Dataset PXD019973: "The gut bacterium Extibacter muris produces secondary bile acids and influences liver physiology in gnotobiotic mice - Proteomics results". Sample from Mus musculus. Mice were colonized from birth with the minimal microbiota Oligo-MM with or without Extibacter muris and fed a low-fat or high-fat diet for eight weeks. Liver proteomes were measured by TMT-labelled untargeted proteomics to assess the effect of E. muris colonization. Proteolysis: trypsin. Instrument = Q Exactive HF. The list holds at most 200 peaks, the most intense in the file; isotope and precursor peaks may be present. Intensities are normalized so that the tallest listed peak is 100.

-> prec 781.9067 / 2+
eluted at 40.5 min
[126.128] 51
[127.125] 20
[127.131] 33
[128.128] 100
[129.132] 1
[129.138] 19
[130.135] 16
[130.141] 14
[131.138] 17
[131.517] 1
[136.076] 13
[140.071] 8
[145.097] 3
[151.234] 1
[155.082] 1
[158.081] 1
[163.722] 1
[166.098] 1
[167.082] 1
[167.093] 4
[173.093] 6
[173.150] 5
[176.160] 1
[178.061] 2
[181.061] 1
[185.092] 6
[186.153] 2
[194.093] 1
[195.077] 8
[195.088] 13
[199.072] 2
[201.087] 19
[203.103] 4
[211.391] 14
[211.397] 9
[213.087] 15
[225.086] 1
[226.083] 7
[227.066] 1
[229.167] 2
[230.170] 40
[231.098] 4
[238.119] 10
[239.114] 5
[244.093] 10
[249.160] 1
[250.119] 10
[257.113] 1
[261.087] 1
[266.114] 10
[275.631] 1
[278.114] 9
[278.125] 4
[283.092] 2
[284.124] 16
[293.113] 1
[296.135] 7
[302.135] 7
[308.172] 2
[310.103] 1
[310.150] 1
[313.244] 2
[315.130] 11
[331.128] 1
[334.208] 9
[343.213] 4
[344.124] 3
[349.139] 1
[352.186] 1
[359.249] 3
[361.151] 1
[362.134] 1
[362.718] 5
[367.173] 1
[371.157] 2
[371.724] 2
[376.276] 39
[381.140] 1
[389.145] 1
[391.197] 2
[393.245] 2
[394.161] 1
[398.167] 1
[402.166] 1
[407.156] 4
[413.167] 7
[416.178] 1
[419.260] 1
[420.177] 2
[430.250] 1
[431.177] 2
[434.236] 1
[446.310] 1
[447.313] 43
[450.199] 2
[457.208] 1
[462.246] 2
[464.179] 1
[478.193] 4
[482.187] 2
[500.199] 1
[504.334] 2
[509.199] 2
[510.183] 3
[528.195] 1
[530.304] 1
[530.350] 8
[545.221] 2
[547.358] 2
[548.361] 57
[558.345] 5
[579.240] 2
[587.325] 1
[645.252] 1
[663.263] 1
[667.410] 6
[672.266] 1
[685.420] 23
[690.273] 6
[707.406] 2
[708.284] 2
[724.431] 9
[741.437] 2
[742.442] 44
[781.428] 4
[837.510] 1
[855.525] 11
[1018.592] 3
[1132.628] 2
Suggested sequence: ETAENYLGHTAK(tmt), confident, 99%
Modified residues: a TMT 6/10/11-plex tag on K12 | Molecular formula: C65[13C]4H108N17[15N]O23 | Calculated monoisotopic mass: 1561.7939 Da | Precursor mass error: +3.1 ppm | Taxon: Mus musculus | Measured neutral mass: 1561.799 Da
Annotated peaks: y1+ +K(tmt) = 376.28 | y2+ +A = 447.31 | y3+ +T = 548.36 | y4+ +H = 685.42 | y5+ +G = 742.44 | y6+ +L = 855.53 | y7+ +Y = 1018.59 | y8+ +N = 1132.63 | b2+ +ET = 231.10 | b3+ +A = 302.14 | b4+ +E = 431.18 | b5+ +N = 545.22 | b6+ +Y = 708.28 | y1-NH3+ = 359.25 | y3-H2O+ = 530.35 | y4-H2O+ = 667.41 | y5-H2O+ = 724.43 | y6-H2O+ = 837.51 | y6-H2O++ = 419.26 | b2-H2O+ = 213.09 | b3-H2O+ = 284.12 | b4-H2O+ = 413.17 | b5-NH3+ = 528.20 | b6-H2O+ = 690.27 | a2+ = 203.10 | internal TA-CO = 145.10 | internal TA-H2O = 155.08 | internal GH-CO = 167.09 | internal TA = 173.09 | internal GH = 195.09 | internal AE = 201.09 | internal EN-H2O = 226.08 | internal HT = 239.11 | internal EN = 244.09 | internal NY-CO = 250.12 | internal NY = 278.11 | internal GHT-H2O = 278.13 | internal GHT = 296.14 | internal LGH = 308.17 | internal HTA = 310.15 | internal AEN = 315.13 | internal GHTA = 367.17 | internal ENY-H2O = 389.15 | internal NYL = 391.20 | internal ENY = 407.16 | internal TAEN = 416.18 | internal AENY = 478.19 | Y immonium = 136.08 | tag ion = 230.17 | tag reporter = 126.13 | tag reporter = 127.13 | tag reporter = 127.13 | tag reporter = 128.13 | tag reporter = 129.13 | tag reporter = 129.14 | tag reporter = 130.14 | tag reporter = 130.14 | tag reporter = 131.14